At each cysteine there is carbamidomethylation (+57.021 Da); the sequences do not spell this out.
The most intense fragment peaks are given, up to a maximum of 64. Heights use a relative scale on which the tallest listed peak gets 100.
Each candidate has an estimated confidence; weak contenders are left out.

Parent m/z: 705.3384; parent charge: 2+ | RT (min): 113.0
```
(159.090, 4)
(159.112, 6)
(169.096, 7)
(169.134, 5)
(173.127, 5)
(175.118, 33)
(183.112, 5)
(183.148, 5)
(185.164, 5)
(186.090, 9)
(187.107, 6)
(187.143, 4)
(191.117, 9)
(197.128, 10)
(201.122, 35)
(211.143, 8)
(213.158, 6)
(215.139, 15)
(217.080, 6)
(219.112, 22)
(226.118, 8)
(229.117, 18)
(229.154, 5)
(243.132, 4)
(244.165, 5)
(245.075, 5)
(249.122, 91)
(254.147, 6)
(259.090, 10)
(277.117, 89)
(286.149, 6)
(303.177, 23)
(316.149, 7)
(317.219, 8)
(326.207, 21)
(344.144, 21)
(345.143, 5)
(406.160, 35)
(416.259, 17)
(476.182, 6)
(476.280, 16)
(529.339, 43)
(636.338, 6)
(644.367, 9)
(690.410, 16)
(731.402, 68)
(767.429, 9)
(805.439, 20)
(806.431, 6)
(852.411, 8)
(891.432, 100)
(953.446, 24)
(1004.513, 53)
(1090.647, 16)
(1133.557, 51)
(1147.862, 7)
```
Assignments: 891.432 (y7+), 249.122 (a2+), 277.117 (b2+), 731.402 (y6+), 1004.513 (y8+), 1133.557 (y9+), 529.339 (y4+), 406.160 (b3+), 201.122 (internal DL-CO), 175.118 (y1+), 303.177 (y2+), 229.117 (internal DL), 416.259 (y3+), 215.139 (internal EL-CO), 259.090 (internal EE), 644.367 (y5+), 316.149 (internal SDL), 476.182 (internal LCSD), 286.149 (y2-NH3+), 243.132 (internal EL)
Candidates, best first:
1. FEELCSDLIQR | almost certain, 99%
Modifications: only the fixed ones
Chemical formula: C60H96N16O21S
Bond coverage: 9 of 10
Residues whose order the peaks leave open: F1-E2

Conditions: Enzyme: trypsin. MS used: Orbitrap Fusion.